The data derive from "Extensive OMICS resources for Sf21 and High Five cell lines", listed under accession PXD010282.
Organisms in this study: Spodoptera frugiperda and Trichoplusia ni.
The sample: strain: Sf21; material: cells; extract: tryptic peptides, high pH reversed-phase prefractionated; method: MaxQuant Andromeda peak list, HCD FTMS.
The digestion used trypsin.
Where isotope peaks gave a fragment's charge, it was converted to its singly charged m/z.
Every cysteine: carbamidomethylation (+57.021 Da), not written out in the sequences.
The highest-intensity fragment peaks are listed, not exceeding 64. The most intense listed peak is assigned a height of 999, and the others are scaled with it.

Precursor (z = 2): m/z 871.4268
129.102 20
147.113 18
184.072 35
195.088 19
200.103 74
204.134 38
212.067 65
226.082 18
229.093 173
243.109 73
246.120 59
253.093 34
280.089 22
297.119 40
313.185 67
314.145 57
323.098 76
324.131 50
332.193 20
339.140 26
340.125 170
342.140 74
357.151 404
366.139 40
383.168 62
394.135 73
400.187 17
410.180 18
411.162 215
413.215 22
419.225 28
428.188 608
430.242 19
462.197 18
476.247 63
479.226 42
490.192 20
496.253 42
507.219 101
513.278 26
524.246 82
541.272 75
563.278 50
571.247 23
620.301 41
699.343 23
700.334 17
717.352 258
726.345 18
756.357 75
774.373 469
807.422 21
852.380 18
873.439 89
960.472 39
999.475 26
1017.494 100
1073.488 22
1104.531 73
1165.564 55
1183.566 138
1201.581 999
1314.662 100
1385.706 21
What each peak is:
147.11  y_1+ +K
204.13  y_2+ +G
332.19  y_3+ +Q
419.23  y_4+ +S
476.25  y_5+ +G
563.28  y_6+ +S
620.30  y_7+ +G
717.35  y_8+ +P
774.37  y_9+ +G
873.44  y_10+ +V
960.47  y_11+ +S
1017.49  y_12+ +G
1104.53  y_13+ +S
1201.58  y_14+ +P
1314.66  y_15+ +L
1385.71  y_16+ +A
229.09  b_2+ +NN
357.15  b_3+ +Q
428.19  b_4+ +A
541.27  b_5+ +L
129.10  y_1-H2O+
699.34  y_8-H2O+
756.36  y_9-H2O+
999.48  y_12-H2O+
1183.57  y_14-H2O+
212.07  b_2-NH3+
339.14  b_3-H2O+
340.13  b_3-NH3+
410.18  b_4-H2O+
411.16  b_4-NH3+
524.25  b_5-NH3+
852.38  b_9-NH3+
513.28  a_5+
200.10  internal QA
243.11  internal NQ
313.19  internal QAL
314.15  internal NQA
ID: NNQALPSGSVGPGSGSQGK (99%)
Chemical formula: C70H116N24O28
Calculated monoisotopic mass: 1740.8391 Da
Error: -0.0 ppm
Share of listed intensity explained: 82%
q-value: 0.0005
Order not shown by the fragments: none